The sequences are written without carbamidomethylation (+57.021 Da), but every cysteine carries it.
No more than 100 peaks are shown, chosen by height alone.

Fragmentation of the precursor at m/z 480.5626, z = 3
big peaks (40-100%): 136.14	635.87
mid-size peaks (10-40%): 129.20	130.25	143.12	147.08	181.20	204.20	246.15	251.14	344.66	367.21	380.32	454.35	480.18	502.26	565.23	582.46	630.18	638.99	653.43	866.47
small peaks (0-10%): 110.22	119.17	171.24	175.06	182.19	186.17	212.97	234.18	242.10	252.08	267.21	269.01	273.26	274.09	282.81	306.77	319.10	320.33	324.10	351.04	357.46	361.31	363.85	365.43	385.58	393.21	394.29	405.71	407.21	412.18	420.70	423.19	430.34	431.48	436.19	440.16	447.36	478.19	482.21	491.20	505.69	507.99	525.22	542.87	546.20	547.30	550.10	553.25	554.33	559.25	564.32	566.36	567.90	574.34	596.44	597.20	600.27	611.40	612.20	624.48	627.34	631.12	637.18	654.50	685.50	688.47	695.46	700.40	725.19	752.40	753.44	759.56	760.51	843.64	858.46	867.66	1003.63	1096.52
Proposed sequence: YCIHNVAQSYGK
Probability correct: 99%
Modifications: only the fixed ones | Calculated mass: 1438.6663 Da | Mass error: -0.3 ppm | Share of listed intensity explained: 40% | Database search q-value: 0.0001 | From protein: Glutamine synthetase (glnA, A0A1S1P5A7) | Species: Methylorubrum extorquens
Peak labels: 147.08 is y1; 204.20 is y2; 367.21 is y3; 454.35 is y4; 582.46 is y5; 653.43 is y6; 752.40 is y7; 866.47 is y8; 1003.63 is y9; 502.26 is y9++; 638.99 is y11++; 324.10 is b2; 574.34 is b4; 344.66 is b5++; 394.29 is b6++; 858.46 is b7; 129.20 is y1-H2O; 186.17 is y2-H2O; 564.32 is y5-H2O; 110.22 is immonium H; 136.14 is immonium Y; 654.50 is y6 iso1; 867.66 is y8 iso1

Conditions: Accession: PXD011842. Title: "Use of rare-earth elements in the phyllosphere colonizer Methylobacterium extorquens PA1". Species of origin: Methylorubrum extorquens PA1. The peptides result from digestion with trypsin. Instrument and fragmentation method: Orbitrap Fusion, HCD. Fragment m/z values are accurate only to about 0.5.